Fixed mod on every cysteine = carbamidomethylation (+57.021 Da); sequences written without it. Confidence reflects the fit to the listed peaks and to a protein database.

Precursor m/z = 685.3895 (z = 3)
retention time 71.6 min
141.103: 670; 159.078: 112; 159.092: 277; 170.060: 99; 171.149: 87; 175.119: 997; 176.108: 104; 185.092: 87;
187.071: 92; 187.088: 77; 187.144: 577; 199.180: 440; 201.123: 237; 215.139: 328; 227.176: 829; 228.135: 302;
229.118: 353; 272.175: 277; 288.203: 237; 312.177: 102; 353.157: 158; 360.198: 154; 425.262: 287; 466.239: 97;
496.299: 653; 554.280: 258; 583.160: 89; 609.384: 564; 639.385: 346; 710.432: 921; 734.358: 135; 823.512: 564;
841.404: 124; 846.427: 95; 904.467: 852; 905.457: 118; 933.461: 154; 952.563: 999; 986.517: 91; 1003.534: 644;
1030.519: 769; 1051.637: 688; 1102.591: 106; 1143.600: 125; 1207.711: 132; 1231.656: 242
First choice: TGGHLGPNLGVVELTIALHR (secure, 99%)
Chemical formula: C91H152N28O26
Theoretical neutral mass: 2053.1433 Da
Error: +1.7 ppm
Explained intensity: 65%
Residues the ladder does not order: T1-G2, G3-H4, G6-N8
Assigned peaks:
b(2)	159.078
y(1)	175.119
internal-LT-CO	187.144
internal-VE-CO	201.123
internal-LT	215.139
internal-NL	228.135
internal-VE	229.118
y(2)	312.177
b(4)	353.157
y(3)	425.262
b(5)	466.239
y(4)	496.299
y(5)	609.384
y(6)	710.432
b(8)	734.358
y(7)	823.512
b(10)	904.467
y(8)	952.563
b(11)-NH3	986.517
b(11)	1003.534
y(9)	1051.637
b(12)	1102.591
y(11)	1207.711
b(13)	1231.656

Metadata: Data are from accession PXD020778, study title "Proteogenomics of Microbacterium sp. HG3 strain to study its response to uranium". Taxon: Microbacterium sp. Conditions of this sample: strain: HG3. The peptides result from digestion with trypsin. Instrument for these spectra: Q Exactive HF.